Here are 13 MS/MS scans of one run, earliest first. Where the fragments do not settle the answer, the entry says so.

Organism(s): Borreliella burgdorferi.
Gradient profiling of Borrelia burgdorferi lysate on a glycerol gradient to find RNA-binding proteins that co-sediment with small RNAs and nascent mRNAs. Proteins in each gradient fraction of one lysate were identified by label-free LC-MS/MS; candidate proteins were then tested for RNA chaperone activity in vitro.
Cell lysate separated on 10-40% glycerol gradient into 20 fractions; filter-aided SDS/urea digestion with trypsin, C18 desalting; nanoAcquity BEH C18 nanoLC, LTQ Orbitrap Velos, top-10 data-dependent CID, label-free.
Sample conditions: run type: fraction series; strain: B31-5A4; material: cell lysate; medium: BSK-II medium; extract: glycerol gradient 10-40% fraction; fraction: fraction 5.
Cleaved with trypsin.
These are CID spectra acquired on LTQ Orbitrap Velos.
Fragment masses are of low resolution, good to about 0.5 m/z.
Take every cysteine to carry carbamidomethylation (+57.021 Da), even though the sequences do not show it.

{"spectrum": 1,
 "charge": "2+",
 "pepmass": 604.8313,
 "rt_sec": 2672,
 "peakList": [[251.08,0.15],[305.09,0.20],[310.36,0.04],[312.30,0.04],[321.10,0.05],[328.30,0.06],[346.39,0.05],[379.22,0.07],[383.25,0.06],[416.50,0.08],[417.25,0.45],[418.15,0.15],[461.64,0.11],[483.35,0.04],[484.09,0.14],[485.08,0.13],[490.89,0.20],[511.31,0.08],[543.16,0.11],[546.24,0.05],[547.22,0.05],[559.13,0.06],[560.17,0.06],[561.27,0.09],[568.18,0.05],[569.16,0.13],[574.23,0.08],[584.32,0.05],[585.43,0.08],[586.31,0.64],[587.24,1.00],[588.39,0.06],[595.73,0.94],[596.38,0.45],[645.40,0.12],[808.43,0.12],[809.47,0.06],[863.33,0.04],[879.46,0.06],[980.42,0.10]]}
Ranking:
* EVTAYALDKAK: 99%
Formula: C54H89N13O18; Calculated mass: 1207.6449 Da; Precursor mass error: +2.6 ppm; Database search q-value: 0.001; Protein: Probable M18 family aminopeptidase 1 (apeA, P0C925); Location: 37-47; Neutral mass: 1207.648 Da
Ions assigned: b3-H2O = 312.30 | y3-H2O = 328.30 | y3 = 346.39 | b4-H2O = 383.25 | y9^2 = 490.89 | b5-H2O = 546.24 | y5 = 574.23 | precursor-H2O^2 = 595.73 | y6 = 645.40 | y7 = 808.43 | y7 M+1 = 809.47 | b8 = 863.33 | y8 = 879.46 | y9 = 980.42

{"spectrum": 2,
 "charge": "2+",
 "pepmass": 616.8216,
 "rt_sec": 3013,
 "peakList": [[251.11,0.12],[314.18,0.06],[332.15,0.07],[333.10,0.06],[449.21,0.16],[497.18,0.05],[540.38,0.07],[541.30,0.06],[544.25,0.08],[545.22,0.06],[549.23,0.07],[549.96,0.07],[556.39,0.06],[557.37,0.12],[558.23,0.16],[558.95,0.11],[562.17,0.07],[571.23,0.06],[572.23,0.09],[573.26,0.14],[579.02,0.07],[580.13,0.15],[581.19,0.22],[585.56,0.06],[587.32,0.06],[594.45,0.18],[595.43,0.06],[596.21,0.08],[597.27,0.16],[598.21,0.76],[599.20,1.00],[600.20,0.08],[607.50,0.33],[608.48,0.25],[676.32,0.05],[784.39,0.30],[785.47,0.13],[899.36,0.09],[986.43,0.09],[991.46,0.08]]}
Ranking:
* IKVSENIDSEV: 99%
Formula: C52H89N13O21; Calculated mass: 1231.6296 Da; Precursor mass error: -0.8 ppm; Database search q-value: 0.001; Protein: DNA-directed RNA polymerase subunit beta' (rpoC, O51349); Location: 1367-1377; Neutral mass: 1231.629 Da
Ions assigned: y4 = 449.21 | b5-NH3 = 540.38 | y5-H2O = 544.25 | b5 = 557.37 | b10^2 = 558.23 | y5 = 562.17 | precursor-H2O^2 = 607.50 | y6 = 676.32 | b7 = 784.39 | b7 M+1 = 785.47 | b8 = 899.36 | b9 = 986.43 | y9 = 991.46

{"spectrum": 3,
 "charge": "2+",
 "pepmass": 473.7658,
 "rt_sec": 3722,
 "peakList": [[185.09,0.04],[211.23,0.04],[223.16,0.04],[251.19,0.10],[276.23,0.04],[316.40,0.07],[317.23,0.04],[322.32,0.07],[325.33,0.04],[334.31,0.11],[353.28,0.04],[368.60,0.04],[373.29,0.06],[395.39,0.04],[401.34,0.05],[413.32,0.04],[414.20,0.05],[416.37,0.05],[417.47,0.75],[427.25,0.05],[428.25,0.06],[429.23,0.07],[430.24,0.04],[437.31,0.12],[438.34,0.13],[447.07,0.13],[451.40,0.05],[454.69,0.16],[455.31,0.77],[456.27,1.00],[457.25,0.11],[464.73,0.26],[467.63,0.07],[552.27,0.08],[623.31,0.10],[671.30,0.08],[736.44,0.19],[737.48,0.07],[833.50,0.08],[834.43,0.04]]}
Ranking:
* LPLAFEEK: 99%
Formula: C45H71N9O13; Calculated mass: 945.5171 Da; Precursor mass error: -0.1 ppm; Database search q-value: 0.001; Protein: Polyribonucleotide nucleotidyltransferase (pnp, O51745); Location: 224-231; Neutral mass: 945.517 Da
Ions assigned: b2 = 211.23 | y2 = 276.23 | b4 = 395.39 | y7^2 = 417.47 | precursor-H2O^2 = 464.73 | y4 = 552.27 | y5 = 623.31 | b6 = 671.30 | y6 = 736.44 | y6 M+1 = 737.48 | y7 = 833.50 | y7 M+1 = 834.43

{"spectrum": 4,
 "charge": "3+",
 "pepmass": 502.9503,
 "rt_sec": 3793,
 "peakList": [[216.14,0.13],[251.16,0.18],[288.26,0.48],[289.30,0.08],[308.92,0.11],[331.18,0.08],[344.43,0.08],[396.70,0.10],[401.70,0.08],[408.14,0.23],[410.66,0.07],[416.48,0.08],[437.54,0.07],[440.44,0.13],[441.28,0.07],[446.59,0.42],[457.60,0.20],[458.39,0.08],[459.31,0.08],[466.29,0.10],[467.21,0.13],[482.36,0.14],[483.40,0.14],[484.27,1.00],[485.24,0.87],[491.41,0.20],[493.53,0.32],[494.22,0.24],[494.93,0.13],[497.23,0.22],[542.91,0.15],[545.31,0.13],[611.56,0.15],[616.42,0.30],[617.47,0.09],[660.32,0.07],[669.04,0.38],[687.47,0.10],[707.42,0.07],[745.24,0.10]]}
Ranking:
* GIDHAVNLAAEKIR: 99%
Formula: C65H111N21O20; Calculated mass: 1505.8314 Da; Precursor mass error: -1.6 ppm; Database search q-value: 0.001; Protein: Chaperonin GroEL (groEL, P0C923); Location: 118-131; Neutral mass: 1505.829 Da
Ions assigned: y2 = 288.26 | y5^2 = 308.92 | y6^2 = 344.43 | y11^3 = 408.14 | b8^2 = 410.66 | y3 = 416.48 | b9^2 or y12^3 = 446.59 | a5 = 466.29 | y13^3 = 484.27 | b5 = 494.22 | precursor-H2O^3 = 497.23 | y10^2 = 542.91 | y4 = 545.31 | y11^2 = 611.56 | y5 = 616.42 | y5 M+1 = 617.47 | y12^2 = 669.04 | y6 = 687.47 | b7 = 707.42

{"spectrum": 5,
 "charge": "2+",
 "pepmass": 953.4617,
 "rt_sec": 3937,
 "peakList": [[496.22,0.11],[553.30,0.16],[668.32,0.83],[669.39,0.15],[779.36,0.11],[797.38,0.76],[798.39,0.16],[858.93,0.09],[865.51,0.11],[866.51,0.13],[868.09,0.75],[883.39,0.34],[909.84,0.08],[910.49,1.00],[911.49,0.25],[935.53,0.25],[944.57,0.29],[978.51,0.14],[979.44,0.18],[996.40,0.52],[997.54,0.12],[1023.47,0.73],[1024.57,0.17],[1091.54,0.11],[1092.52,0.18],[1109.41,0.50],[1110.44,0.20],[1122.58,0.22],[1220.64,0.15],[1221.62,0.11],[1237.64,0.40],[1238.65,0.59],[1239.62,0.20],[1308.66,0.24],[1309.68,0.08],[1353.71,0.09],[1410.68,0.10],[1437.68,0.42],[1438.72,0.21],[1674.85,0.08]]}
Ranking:
* GNPTVEADVILEDGTYGR: 99%
Formula: C81H128N22O31; Calculated mass: 1904.9116 Da; Precursor mass error: -1.4 ppm; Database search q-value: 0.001; Protein: Enolase (eno, O51312); Location: 18-35; Neutral mass: 1904.909 Da
Ions assigned: y4 = 496.22 | y5 = 553.30 | y6 = 668.32 | y7-H2O = 779.36 | y7 = 797.38 | y7 M+1 = 798.39 | y16-H2O^2 = 858.93 | b9-H2O = 865.51 | y16^2 = 868.09 | b9 = 883.39 | y8 = 910.49 | y8 M+1 = 911.49 | precursor-H2O^2 = 944.57 | b10-H2O = 978.51 | b10-NH3 = 979.44 | b10 = 996.40 | b10 M+1 = 997.54 | y9 = 1023.47 | y9 M+1 = 1024.57 | b11-H2O = 1091.54 | b11-NH3 = 1092.52 | y10 = 1122.58 | b12-H2O or y11-NH3 = 1220.64 | y11 = 1237.64 | b12 = 1238.65 | b12 M+1 = 1239.62 | y12 = 1308.66 | y12 M+1 = 1309.68 | b13 = 1353.71 | b14 = 1410.68 | y13 = 1437.68 | y13 M+1 = 1438.72 | b16 = 1674.85

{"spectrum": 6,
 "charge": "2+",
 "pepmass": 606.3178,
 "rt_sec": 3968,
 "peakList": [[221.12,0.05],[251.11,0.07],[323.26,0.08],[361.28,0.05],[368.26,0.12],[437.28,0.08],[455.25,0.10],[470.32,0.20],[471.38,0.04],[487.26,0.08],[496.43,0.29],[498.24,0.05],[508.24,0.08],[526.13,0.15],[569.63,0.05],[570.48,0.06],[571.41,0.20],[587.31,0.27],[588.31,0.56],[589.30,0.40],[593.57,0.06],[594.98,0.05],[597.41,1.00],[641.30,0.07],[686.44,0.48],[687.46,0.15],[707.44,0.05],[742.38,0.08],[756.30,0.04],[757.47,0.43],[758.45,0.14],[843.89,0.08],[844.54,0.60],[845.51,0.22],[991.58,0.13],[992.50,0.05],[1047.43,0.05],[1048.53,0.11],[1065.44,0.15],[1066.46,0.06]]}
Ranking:
* YGFSADTPIIK: 99%
Formula: C57H86N12O17; Calculated mass: 1210.6234 Da; Precursor mass error: -1.9 ppm; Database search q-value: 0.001; Protein: Elongation factor Tu (tuf, P50062); Location: 161-171; Neutral mass: 1210.621 Da
Ions assigned: b2 = 221.12 | b3 = 368.26 | b4-H2O = 437.28 | b4 = 455.25 | y4 = 470.32 | y4 M+1 = 471.38 | y9-H2O^2 = 487.26 | y9^2 = 496.43 | a5 = 498.24 | b5-H2O = 508.24 | b5 = 526.13 | y5 = 571.41 | precursor-H2O^2 = 597.41 | b6 = 641.30 | y6 = 686.44 | y6 M+1 = 687.46 | b7 = 742.38 | y7 = 757.47 | y7 M+1 = 758.45 | y8 = 844.54 | y8 M+1 = 845.51 | y9 = 991.58 | y9 M+1 = 992.50 | b10-H2O = 1047.43 | y10 = 1048.53 | b10 = 1065.44 | b10 M+1 = 1066.46

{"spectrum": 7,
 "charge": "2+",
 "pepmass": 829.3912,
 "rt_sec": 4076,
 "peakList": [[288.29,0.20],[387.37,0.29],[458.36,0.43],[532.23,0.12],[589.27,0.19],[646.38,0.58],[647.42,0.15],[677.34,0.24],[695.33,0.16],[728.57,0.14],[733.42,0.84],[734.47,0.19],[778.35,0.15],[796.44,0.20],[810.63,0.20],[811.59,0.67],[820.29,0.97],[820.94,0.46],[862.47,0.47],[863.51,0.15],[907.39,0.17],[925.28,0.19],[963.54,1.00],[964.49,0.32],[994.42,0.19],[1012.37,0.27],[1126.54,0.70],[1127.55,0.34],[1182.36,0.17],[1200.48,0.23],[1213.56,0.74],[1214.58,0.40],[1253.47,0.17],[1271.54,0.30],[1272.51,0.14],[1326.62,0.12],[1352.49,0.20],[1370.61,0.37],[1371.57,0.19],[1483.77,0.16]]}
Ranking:
* DSELSYTESGMAVLR: 99%
Formula: C69H112N18O27S; Calculated mass: 1656.7665 Da; Precursor mass error: +0.8 ppm; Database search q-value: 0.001; Protein: Single-stranded DNA-binding protein (ssb, O51141); Location: 16-30; Neutral mass: 1656.768 Da
Ions assigned: y2 = 288.29 | y3 = 387.37 | y4 = 458.36 | b5 = 532.23 | y5 = 589.27 | y6 = 646.38 | y6 M+1 = 647.42 | b6-H2O = 677.34 | b6 = 695.33 | y13^2 = 728.57 | y7 = 733.42 | y7 M+1 = 734.47 | b7-H2O = 778.35 | b7 = 796.44 | precursor-H2O^2 = 820.29 | y8 = 862.47 | y8 M+1 = 863.51 | b8-H2O = 907.39 | b8 = 925.28 | y9 = 963.54 | y9 M+1 = 964.49 | b9-H2O = 994.42 | b9 = 1012.37 | y10 = 1126.54 | y10 M+1 = 1127.55 | b11 = 1200.48 | y11 = 1213.56 | y11 M+1 = 1214.58 | b12-H2O = 1253.47 | b12 = 1271.54 | b12 M+1 = 1272.51 | y12 = 1326.62 | b13-H2O = 1352.49 | b13 = 1370.61 | b13 M+1 = 1371.57 | b14 = 1483.77

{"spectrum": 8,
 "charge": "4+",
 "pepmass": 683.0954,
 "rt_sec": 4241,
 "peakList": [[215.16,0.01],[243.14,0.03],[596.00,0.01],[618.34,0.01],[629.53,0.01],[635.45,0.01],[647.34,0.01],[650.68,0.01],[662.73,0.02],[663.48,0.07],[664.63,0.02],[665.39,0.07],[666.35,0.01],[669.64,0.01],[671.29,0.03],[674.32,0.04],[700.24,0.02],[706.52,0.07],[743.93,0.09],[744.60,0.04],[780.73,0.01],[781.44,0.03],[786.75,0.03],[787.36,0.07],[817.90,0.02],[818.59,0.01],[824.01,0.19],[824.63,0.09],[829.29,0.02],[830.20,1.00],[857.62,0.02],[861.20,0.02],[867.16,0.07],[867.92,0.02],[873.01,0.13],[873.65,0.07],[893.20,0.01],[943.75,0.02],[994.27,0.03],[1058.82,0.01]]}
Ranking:
* IEEELETTAEYHGKSVFYSIKQK: 90%
Formula: C123H189N29O41; Calculated mass: 2728.3596 Da; Precursor mass error: -2.6 ppm; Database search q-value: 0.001; Protein: Enolase (eno, O51312); Location: 411-433; Neutral mass: 2728.352 Da
Ions assigned: b2 = 243.14 | y19^3 = 743.93 | y20^3 = 786.75 | y21-H2O^3 = 824.01 | y21^3 = 830.20 | y22^3 = 873.01 | y17^2 = 994.27

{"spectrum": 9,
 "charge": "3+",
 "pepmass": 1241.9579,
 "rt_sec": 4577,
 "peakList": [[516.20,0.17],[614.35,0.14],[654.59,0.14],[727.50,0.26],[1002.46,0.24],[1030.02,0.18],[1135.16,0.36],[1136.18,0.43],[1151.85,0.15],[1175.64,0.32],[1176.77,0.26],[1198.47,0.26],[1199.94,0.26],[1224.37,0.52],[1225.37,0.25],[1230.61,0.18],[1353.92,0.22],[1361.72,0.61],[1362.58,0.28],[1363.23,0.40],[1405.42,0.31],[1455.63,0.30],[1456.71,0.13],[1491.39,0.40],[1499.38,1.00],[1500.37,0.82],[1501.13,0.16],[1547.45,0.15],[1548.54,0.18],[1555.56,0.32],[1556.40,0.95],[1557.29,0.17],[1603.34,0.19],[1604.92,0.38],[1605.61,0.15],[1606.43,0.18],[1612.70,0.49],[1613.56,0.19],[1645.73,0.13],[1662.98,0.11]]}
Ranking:
* TGDKVIISTSPINEPNNFQTNYDGFVKEVPQGSK: 90%
Formula: C164H255N43O56; Calculated mass: 3722.8428 Da; Precursor mass error: +2.4 ppm; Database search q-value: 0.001; Protein: Pyruvate kinase (pyk, O51323); Location: 83-116; Neutral mass: 3722.852 Da
Ions assigned: y5 = 516.20 | b6 = 614.35 | b7 or y13^2 = 727.50 | b10 = 1002.46 | y20^2 = 1135.16 | b21^2 = 1136.18 | y11 = 1175.64 | y11 M+1 = 1176.77 | y21^2 = 1199.94 | y24^2 = 1361.72 | y25^2 = 1405.42 | y26^2 or b14 = 1455.63 | y27^2 = 1499.38 | b28^2 or y28^2 = 1555.56 | y29-H2O^2 = 1603.34 | b29^2 = 1604.92 | y29^2 = 1612.70

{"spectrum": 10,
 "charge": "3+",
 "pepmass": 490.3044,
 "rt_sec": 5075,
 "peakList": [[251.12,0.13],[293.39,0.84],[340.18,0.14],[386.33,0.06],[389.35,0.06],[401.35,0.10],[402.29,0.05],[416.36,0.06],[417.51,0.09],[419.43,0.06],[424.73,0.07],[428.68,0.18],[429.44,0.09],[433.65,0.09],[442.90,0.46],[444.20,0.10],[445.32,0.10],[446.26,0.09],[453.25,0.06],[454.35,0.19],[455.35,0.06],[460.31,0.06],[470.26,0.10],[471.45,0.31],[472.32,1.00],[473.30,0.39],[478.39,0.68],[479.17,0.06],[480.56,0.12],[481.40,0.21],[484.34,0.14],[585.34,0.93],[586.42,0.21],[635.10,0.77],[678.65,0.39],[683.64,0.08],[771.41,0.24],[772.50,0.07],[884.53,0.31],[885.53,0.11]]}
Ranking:
* ISSIKELLPVLEK: 99%
Formula: C68H121N15O20; Calculated mass: 1467.8912 Da; Precursor mass error: +0.1 ppm; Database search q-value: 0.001; Protein: Chaperonin GroEL (groEL, P0C923); Location: 226-238; Neutral mass: 1467.891 Da
Ions assigned: y5^2 = 293.39 | b7^2 = 386.33 | y3 = 389.35 | b4 = 401.35 | b8^2 = 442.90 | y4-H2O = 470.26 | precursor-H2O^3 = 484.34 | y5 = 585.34 | y5 M+1 = 586.42 | y11^2 = 635.10 | y12^2 = 678.65 | b7 = 771.41 | b7 M+1 = 772.50 | b8 = 884.53 | b8 M+1 = 885.53

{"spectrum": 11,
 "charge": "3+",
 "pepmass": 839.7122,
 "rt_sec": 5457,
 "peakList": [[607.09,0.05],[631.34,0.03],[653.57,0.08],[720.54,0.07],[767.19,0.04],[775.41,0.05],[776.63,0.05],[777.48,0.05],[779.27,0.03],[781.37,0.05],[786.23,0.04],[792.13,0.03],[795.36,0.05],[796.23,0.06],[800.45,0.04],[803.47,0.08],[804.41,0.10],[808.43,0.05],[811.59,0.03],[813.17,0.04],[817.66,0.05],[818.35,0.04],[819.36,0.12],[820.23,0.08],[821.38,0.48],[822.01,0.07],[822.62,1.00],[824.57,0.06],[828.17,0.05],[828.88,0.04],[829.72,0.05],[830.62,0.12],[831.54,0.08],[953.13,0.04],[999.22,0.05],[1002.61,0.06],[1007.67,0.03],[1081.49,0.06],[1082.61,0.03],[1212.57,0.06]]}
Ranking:
* LIDTAGDYGTANIMDDIM[+15.9949]SDLEK: 55%
* LIDTAGDYGTANIM[+15.9949]DDIMSDLEK: 5%
Too few site-determining ions to place the modification firmly.
Neutral mass: 2516.115 Da
Ions assigned, assuming the first: a8 = 821.38 | y18^2 = 1002.61 | y9 = 1081.49 | y9 M+1 = 1082.61 | y10 = 1212.57

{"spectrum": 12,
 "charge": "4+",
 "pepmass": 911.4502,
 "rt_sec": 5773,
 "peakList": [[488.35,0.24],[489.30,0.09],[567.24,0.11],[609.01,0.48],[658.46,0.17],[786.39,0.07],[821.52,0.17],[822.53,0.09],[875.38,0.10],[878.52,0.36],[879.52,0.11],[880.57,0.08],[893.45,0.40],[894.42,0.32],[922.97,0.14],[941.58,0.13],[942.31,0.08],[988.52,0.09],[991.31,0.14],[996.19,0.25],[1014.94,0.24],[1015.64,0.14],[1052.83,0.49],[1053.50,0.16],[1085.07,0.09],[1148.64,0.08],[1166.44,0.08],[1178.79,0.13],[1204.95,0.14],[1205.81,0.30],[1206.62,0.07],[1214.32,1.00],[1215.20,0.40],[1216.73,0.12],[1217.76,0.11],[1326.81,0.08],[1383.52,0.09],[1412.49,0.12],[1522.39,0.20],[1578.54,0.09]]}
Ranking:
* SISADVCAAINPLFSSVHDEQNAPQLGYGIPIMK: 90%
Formula: C160H252N42O51S2; Calculated mass: 3641.7858 Da; Precursor mass error: -3.9 ppm; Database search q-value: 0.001; Protein: Probable M18 family aminopeptidase 1 (apeA, P0C925); Location: 331-364; Neutral mass: 3641.772 Da
Ions assigned: y4 = 488.35 | y4 M+1 = 489.30 | y11^2 = 609.01 | y6 = 658.46 | b8-H2O = 786.39 | y7 = 821.52 | y7 M+1 = 822.53 | b9 = 875.38 | y8 = 878.52 | y8 M+1 = 879.52 | b10 = 988.52 | y32^3 = 1148.64 | y21^2 = 1166.44 | b22^2 = 1178.79 | b23^2 = 1214.32 | y11 = 1216.73 | y11 M+1 = 1217.76 | b25^2 = 1326.81 | b26^2 = 1383.52 | b30^2 = 1578.54

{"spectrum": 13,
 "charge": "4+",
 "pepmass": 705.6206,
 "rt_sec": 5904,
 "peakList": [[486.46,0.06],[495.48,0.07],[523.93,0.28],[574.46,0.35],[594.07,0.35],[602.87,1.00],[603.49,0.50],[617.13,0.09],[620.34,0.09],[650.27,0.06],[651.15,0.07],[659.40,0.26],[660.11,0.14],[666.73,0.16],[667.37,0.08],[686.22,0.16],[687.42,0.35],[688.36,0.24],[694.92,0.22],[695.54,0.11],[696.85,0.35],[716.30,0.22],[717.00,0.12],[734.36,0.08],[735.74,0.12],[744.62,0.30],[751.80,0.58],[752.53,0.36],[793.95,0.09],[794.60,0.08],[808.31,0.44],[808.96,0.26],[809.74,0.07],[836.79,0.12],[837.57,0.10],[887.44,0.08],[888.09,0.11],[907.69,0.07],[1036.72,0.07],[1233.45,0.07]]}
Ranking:
* SGETEDTTIADLVVALGTGQIKTGSLSR: 90%
Formula: C118H203N33O46; Calculated mass: 2818.4560 Da; Precursor mass error: -1.0 ppm; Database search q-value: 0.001; Protein: Enolase (eno, O51312); Location: 371-398; Neutral mass: 2818.453 Da
Ions assigned: y9^2 = 495.48 | y10^2 or y16-H2O^3 = 523.93 | y11^2 = 574.46 | y12^2 = 602.87 | y6 = 620.34 | y13^2 = 659.40 | y14^2 = 694.92 | b14^2 = 716.30 | y15^2 = 744.62 | b15^2 = 751.80 | y16^2 = 793.95 | b16^2 = 808.31 | b17^2 = 836.79 | b18^2 = 887.44 | b21^2 = 1036.72 | b12 = 1233.45